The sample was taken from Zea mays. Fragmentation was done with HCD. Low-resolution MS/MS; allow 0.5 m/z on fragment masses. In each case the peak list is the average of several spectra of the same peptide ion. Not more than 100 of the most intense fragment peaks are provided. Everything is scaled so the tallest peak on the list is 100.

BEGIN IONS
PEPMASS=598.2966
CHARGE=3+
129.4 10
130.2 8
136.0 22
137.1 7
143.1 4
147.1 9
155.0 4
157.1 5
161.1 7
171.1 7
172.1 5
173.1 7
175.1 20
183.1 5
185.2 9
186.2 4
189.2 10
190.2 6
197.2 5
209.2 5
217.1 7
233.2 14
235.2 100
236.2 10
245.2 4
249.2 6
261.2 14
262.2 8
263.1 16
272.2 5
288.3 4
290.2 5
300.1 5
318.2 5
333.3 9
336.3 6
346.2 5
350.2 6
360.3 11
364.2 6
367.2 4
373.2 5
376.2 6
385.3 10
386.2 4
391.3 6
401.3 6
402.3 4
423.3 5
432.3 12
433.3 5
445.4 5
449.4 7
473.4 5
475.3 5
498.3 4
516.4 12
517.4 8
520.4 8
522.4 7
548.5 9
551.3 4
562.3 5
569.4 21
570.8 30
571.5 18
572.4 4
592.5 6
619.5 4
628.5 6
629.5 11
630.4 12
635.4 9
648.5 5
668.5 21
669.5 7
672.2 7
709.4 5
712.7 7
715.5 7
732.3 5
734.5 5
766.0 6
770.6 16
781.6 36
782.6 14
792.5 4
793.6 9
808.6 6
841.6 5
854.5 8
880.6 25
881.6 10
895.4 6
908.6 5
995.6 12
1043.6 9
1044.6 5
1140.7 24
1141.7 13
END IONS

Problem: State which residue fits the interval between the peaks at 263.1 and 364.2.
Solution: gap=101.1; residue=threonine (T); residue mass=101.0

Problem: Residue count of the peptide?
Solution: 16 residues long.

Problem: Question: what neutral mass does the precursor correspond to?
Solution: By the relation M = (m/z − 1.00728) × 3, M is 1791.868 Da.

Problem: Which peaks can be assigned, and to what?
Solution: y1 +K 147.1, y3 +AD 333.3, y4 +V 432.3, y5 +H 569.4, y6 +V 668.5, y7 +I 781.6, y8 +V 880.6, y9 +Y 1043.6, y9²⁺ 522.4, y10 +P 1140.7, y10²⁺ 570.8, y11²⁺ +D 628.5, y13²⁺ +SS 715.5, y14²⁺ +T 766.0, b2 +DF 263.1, b3 +T 364.2, y5-H2O 551.3, b3-H2O 346.2, b5-H2O 520.4, b6-H2O 635.4, b7-H2O 732.3, b8-H2O 895.4, a2 235.2, a3 336.3, y6 M+1 669.5, y7 M+1 782.6, y8 M+1 881.6, y9 M+1 1044.6, y10 M+1 1141.7

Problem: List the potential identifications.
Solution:
#1 DFTSSDPYVIVHVADK (99%)

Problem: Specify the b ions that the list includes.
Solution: b2 and b3.

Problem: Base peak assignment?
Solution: The signal at m/z 235.2 is annotated a2: the first 2 residues (DF), charge 1+, minus CO.

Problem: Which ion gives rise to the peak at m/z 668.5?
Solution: The identity of the m/z 668.5 peak is y6: the last 6 residues (VHVADK), charge 1+.